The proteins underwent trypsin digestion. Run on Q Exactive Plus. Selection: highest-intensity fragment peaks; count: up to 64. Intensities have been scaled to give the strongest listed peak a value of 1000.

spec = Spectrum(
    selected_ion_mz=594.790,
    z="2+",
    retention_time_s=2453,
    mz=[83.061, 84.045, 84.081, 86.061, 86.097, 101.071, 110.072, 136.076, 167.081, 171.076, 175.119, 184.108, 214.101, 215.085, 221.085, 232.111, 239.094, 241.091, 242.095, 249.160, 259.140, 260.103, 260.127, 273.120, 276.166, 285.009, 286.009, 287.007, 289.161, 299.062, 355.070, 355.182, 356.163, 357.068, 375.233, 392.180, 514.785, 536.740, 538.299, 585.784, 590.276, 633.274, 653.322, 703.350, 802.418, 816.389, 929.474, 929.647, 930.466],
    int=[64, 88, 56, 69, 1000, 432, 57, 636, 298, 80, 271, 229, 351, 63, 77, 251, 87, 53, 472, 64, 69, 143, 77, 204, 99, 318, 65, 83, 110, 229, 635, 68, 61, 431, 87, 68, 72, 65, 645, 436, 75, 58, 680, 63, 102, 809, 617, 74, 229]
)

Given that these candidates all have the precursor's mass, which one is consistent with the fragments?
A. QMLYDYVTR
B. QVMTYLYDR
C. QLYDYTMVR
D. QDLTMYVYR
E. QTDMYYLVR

A, i.e. QMLYDYVTR.

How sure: near certain
Fragment annotation:
| m/z | ion |
|---|---|
| 84.045 | imm(Q-NH3) |
| 86.097 | imm(L/I) |
| 101.071 | a1 |
| 136.076 | imm(Y) |
| 175.119 | y1 |
| 232.111 | a2 |
| 242.095 | b2-H2O |
| 259.140 | y2-NH3 |
| 260.103 | b2 |
| 276.166 | y2 |
| 355.182 | b3-H2O |
| 356.163 | b3-NH3 |
| 375.233 | y3 |
| 392.180 | LYD internal |
| 538.299 | y4 |
| 585.784 | precursor-H2O++ |
| 633.274 | b5-H2O |
| 653.322 | y5 |
| 816.389 | y6 |
| 929.474 | y7 |